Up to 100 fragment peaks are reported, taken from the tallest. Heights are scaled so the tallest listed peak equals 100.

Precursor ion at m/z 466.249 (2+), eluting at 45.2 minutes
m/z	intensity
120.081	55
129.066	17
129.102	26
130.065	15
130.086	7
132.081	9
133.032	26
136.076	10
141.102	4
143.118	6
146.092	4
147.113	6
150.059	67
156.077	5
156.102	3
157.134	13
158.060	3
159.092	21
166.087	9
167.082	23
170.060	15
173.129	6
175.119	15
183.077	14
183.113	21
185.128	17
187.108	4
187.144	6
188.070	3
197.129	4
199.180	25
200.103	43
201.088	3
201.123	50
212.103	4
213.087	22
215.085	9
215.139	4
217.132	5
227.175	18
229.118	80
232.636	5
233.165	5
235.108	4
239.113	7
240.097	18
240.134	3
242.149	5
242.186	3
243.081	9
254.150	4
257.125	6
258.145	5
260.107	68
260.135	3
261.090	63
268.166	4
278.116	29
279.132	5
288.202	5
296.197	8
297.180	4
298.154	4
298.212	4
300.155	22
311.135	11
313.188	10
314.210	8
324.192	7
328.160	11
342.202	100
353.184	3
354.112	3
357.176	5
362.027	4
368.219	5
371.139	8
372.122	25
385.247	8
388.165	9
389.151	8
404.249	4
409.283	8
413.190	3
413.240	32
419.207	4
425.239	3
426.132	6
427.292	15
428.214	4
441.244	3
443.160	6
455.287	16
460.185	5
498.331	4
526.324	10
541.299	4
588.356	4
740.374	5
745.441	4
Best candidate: LDLIAQQM [99%]
Modifications: none
Explained intensity: 44%
Bond coverage: 6 of 7
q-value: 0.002
Fragment ions:
| m/z | ion |
|---|---|
| 150.06 | y1+ |
| 201.12 | a2+ |
| 229.12 | b2+ |
| 260.11 | y2-H2O+ |
| 261.09 | y2-NH3+ |
| 278.12 | y2+ |
| 298.21 | int(LIA) |
| 313.19 | int(IAQ) |
| 314.21 | a3+ |
| 324.19 | b3-H2O+ |
| 328.16 | int(AQQ) |
| 342.20 | b3+ |
| 388.17 | y3-H2O+ |
| 389.15 | y3-NH3+ |
| 413.24 | int(DLIA) |
| 427.29 | a4+ |
| 441.24 | int(IAQQ) |
| 455.29 | b4+ |
| 460.19 | y4-NH3+ |
| 498.33 | a5+ |
| 526.32 | b5+ |

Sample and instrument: Sample organism: Mus musculus. The sample: material: kidney mitochondrial membranes; genotype: wild type; health: healthy; time: age 4-5 weeks. The proteins underwent trypsin digestion. The instrument in this experiment was Q Exactive HF; ions were fragmented by HCD.